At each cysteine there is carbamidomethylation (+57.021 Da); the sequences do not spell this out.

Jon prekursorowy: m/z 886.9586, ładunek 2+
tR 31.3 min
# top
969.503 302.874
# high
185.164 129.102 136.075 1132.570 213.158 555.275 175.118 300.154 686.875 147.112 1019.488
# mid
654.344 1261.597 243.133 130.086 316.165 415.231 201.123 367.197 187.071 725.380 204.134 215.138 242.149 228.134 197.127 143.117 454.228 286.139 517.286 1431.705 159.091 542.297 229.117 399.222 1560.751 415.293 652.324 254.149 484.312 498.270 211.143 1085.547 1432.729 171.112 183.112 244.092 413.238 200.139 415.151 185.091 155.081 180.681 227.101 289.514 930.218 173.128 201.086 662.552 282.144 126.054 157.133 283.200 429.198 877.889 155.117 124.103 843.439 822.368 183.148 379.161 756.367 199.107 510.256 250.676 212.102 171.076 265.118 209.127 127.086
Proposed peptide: VLEGLQ[Deamidated]YPFAVTSYGK - 99%
Mods: deamidation on Q6
Share of listed intensity explained: 47%
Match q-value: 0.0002
Source protein: Nidogen-1 (Nid1, P10493)
Protein positions: 1144-1159
Species: Mus musculus
Residues whose order the peaks leave open: V1-L2, P8-F9
Peak identities:
  129.10 y1-H2O
  130.09 y1-NH3
  136.08 immonium Y
  147.11 y1
  185.16 a2
  204.13 y2
  213.16 b2
  282.14 LEG-H2O internal
  300.15 LEG internal
  316.17 PFA internal
  367.20 y3
  399.22 b4
  413.24 LEGL internal
  415.23 PFAV internal
  429.20 EGLQ[Deamidated] internal
  454.23 y4
  555.28 y5
  654.34 y6
  725.38 y7
  969.50 y9
  1132.57 y10
  1261.60 y11
  1431.71 y13
  1560.75 y14

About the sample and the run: The biological source of the sample is Mus musculus. Conditions of this sample: genotype: wild type; treatment: anti-MCCA antibody pull-down. Digested with trypsin. MS2 spectra: HCD, acquired on Q Exactive.